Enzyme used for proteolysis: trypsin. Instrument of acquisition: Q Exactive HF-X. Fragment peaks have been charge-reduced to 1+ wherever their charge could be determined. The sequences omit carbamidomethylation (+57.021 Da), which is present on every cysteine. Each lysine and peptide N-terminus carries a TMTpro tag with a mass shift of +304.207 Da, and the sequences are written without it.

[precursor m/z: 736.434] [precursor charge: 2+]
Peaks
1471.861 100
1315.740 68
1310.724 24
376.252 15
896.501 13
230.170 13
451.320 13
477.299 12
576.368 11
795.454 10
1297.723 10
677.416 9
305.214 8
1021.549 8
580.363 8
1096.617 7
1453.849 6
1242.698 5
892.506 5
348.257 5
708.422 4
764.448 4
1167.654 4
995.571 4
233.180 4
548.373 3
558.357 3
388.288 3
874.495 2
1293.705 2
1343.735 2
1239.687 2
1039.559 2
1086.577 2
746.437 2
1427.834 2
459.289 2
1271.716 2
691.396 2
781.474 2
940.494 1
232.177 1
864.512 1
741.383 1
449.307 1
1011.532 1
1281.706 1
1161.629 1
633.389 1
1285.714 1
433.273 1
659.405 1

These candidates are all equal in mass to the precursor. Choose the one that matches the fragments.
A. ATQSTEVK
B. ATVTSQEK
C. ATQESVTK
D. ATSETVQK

B; ATVTSQEK.

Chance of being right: 99%
Matched peaks: 305.214: cleaved tag | 348.257: a1 | 376.252: b1 | 449.307: a2 | 451.320: y1 | 459.289: b2-H2O | 477.299: b2 | 548.373: a3 | 558.357: b3-H2O | 576.368: b3 | 580.363: y2 | 659.405: b4-H2O | 677.416: b4 | 691.396: y3-NH3 | 708.422: y3 | 746.437: b5-H2O | 764.448: b5 | 795.454: y4 | 864.512: a6 | 874.495: b6-H2O | 892.506: b6 | 896.501: y5 | 995.571: y6 | 1021.549: b7 | 1096.617: y7 | 1471.861: precursor